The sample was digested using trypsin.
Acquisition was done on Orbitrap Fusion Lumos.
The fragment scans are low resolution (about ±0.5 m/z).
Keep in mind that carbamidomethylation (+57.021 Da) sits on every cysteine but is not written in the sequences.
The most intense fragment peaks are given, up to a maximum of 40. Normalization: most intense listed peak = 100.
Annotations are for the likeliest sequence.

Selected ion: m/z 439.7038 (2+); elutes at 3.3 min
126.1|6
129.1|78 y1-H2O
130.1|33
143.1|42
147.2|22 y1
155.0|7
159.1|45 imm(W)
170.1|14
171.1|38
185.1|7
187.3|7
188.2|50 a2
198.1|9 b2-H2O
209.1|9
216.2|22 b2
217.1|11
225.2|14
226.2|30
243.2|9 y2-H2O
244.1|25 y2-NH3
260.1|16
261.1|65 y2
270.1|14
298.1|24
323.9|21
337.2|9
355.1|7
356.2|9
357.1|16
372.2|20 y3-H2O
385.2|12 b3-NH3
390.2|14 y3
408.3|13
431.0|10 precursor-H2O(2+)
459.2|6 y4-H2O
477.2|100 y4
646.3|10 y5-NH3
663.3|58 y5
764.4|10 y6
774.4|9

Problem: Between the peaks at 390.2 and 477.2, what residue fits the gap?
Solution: The gap comes to 87.0. The residue that fits is serine (S), residue mass 87.0.

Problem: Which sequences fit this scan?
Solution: NTWSENK
Conf.: almost certain

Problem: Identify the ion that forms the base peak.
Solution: m/z 477.2: y4, the last 4 residues (SENK), charge 1+.

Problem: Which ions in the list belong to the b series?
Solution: b2.